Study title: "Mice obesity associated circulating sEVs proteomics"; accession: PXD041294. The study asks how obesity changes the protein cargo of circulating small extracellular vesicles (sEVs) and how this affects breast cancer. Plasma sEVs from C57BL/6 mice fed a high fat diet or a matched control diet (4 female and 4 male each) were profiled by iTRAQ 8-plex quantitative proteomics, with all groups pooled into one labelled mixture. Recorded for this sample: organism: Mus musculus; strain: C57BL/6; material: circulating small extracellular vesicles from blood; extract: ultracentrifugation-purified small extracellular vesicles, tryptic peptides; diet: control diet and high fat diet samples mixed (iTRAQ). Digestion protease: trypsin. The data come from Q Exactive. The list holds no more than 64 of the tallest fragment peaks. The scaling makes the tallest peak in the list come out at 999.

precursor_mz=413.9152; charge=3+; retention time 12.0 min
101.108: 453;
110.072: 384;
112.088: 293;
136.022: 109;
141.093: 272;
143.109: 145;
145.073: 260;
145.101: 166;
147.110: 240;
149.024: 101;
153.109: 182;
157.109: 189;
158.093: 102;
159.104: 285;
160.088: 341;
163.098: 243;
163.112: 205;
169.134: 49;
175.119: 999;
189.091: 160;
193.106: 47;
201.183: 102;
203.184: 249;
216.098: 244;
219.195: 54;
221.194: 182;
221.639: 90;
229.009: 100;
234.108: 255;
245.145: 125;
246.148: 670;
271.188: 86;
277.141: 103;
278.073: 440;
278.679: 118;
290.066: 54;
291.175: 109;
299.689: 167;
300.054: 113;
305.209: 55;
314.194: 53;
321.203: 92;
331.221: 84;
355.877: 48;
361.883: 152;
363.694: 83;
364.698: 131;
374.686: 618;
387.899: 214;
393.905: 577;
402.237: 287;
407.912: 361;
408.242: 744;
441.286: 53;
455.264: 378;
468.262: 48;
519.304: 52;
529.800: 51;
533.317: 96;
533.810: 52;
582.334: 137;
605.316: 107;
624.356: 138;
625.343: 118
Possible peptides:
1. [iTRAQ8plex]-HRPVDRR (0.85)
Molecular formula: C45[13C]7H90N21[15N]O13 | Calculated mass: 1238.7263 Da | Precursor mass error: -2.0 ppm | Share of listed intensity explained: 33% | Cleavages seen: 4 of 6 | Peptide ends: one end was not made by the enzyme | Stretches of unproven order: P3-D5
Explained peaks: H immonium (110.07), R-17 immonium (112.09), y1-18 (157.11), y1-17 (158.09), y1 (175.12), b1^2+ (221.64), b2-17^2+ (291.18), b2^2+ (299.69), y2-17 (314.19), y2 (331.22), precursor-18^3+ (407.91), precursor-17^3+ (408.24), b5^2+ (455.26), b6^2+ (533.32), y5-18 (624.36), y5-17 (625.34)